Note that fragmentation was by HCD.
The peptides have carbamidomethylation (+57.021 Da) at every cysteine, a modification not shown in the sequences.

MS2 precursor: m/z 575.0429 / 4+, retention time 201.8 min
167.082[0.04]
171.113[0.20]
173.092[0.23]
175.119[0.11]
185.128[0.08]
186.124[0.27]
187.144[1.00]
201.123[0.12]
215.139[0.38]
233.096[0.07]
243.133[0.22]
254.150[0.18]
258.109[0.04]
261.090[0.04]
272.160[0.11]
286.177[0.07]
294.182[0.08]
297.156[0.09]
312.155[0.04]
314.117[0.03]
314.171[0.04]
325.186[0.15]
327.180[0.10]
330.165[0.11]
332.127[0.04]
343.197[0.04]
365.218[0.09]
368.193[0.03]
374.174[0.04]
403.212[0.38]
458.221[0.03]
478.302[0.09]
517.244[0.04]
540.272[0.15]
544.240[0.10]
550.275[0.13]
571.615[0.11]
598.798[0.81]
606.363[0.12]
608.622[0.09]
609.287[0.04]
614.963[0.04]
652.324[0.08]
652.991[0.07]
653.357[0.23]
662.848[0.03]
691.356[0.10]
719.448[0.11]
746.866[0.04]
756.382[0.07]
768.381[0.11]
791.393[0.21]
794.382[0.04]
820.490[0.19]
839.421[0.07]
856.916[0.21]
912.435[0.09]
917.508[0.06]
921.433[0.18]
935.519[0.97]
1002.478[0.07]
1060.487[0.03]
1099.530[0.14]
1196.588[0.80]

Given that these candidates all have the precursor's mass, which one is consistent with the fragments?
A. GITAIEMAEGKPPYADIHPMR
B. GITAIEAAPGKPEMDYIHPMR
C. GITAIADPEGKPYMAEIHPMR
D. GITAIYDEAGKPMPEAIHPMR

Option: A; peptide: GITAIEMAEGKPPYADIHPMR. The number of matched b and y ions is 22 for A, 12 for B, 10 for C and 10 for D.

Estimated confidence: 0.99
Fragment annotation: {"175.119": "y1", "403.212": "y3", "540.272": "y4", "653.357": "y5", "327.180": "y5++", "768.381": "y6", "839.421": "y7", "1002.478": "y8", "1099.530": "y9", "550.275": "y9++", "1196.588": "y10", "598.798": "y10++", "662.848": "y11++", "691.356": "y12++", "791.393": "y14++", "856.916": "y15++", "571.615": "y15+++", "921.433": "y16++", "652.324": "y17+++", "171.113": "b2", "272.160": "b3", "343.197": "b4", "746.866": "y13-H2O++", "912.435": "y16-H2O++", "254.150": "b3-H2O", "325.186": "b4-H2O", "756.382": "b15-H2O++", "173.092": "internal TA", "185.128": "internal AI", "186.124": "internal GK", "187.144": "internal IT-CO", "215.139": "internal IT", "233.096": "internal EM-CO", "243.133": "internal IE", "258.109": "internal AEG", "261.090": "internal EM", "286.177": "internal ITA", "314.117": "internal EMA-H2O", "314.171": "internal AIE", "332.127": "internal EMA", "374.174": "internal IEM", "544.240": "internal PPYAD"}